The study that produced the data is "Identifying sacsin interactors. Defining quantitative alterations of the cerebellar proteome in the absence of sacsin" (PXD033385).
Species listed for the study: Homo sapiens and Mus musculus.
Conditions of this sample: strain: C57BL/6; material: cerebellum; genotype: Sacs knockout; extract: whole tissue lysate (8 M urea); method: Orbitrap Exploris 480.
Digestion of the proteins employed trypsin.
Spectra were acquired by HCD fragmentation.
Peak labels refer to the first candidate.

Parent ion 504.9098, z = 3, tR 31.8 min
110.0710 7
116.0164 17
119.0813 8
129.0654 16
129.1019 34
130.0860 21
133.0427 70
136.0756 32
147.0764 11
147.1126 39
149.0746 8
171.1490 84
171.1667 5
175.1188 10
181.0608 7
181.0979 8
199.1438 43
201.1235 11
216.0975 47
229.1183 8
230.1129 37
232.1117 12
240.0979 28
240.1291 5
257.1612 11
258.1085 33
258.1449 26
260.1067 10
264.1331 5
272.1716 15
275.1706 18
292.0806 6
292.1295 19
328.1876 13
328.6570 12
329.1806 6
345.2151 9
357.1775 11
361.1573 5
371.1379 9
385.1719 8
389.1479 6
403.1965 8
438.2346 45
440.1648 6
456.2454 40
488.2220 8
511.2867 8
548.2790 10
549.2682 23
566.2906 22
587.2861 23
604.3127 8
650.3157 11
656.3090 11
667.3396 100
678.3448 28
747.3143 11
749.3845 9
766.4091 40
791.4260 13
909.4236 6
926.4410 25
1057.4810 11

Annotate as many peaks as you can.
129.1019	y1-H2O
130.0860	y1-NH3
133.0427	Imm-C(cam)
136.0756	Imm-Y
147.1126	y1
171.1490	a2
199.1438	b2
201.1235	internal VT
229.1183	internal VE
230.1129	internal TQ
232.1117	internal QM-CO
240.0979	internal EQ-H2O
257.1612	y2-H2O
258.1085	internal EQ
258.1449	y2-NH3
260.1067	internal QM
264.1331	internal QY-CO
275.1706	y2
292.0806	internal MC(cam)
292.1295	internal QY
328.1876	b3
329.1806	internal VTQ
357.1775	internal VEQ
371.1379	internal EQM-H2O
389.1479	internal EQM
438.2346	y3
456.2454	b4
548.2790	y4-H2O
549.2682	y4-NH3
566.2906	y4
587.2861	b5
650.3157	y5-NH3
667.3396	y5
747.3143	b6
749.3845	y6-NH3
766.4091	y6
926.4410	y7
1057.4810	y8

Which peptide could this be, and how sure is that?
VVEQMC(cam)VTQYQK [0.99]

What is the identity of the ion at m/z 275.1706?
For m/z 275.1706, the assignment is y2: the last 2 residues (QK), charge 1+.